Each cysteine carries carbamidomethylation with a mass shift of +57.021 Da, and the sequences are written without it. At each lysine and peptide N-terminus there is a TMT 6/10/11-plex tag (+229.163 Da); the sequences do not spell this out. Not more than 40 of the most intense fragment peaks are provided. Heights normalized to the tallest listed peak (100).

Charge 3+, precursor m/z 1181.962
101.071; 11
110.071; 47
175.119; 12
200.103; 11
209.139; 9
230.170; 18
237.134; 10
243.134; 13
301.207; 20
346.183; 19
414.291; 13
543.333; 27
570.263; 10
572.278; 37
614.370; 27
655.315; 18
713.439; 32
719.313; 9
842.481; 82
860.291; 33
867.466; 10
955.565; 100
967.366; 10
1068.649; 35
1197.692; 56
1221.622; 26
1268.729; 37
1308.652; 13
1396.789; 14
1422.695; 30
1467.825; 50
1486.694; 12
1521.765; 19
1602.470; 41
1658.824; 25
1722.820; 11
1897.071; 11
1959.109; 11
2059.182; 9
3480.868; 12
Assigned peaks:
* 175.119 = y1 +R
* 346.183 = y3 +GN
* 572.278 = y5 +PE
* 719.313 = y6 +M(ox)
* 1486.694 = y13
* 1722.820 = y15 +HV
* 301.207 = b1 +A
* 414.291 = b2 +L
* 543.333 = b3 +E
* 614.370 = b4 +A
* 713.439 = b5 +V
* 842.481 = b6 +E
* 955.565 = b7 +L
* 1068.649 = b8 +L
* 1197.692 = b9 +E
* 1268.729 = b10 +A
* 1396.789 = b11 +Q
* 1467.825 = b12 +A
* 1959.109 = b16
* 655.315 = y6-CH4SO
* 867.466 = y8-CH4SO
* 1221.622 = y11-CH4SO
* 1308.652 = y12-CH4SO
* 1422.695 = y13-CH4SO
* 1521.765 = y14-CH4SO
* 1658.824 = y15-CH4SO
* 200.103 = int. AQ
* 209.139 = int. HV-CO
* 237.134 = int. HV
* 243.134 = int. LE
* 101.071 = imm. Q
* 110.071 = imm. H
* 230.170 = whole tag
Assignment: ALEAVELLEAQALQIHVNSPQELVM(ox)PEGNR
Match probability: 0.99
Mods: oxidation on M25
Bonds covered: 19 of 29
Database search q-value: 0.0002

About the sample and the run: Source species: Staphylococcus aureus. Digestion was done with trypsin. The data come from Q Exactive.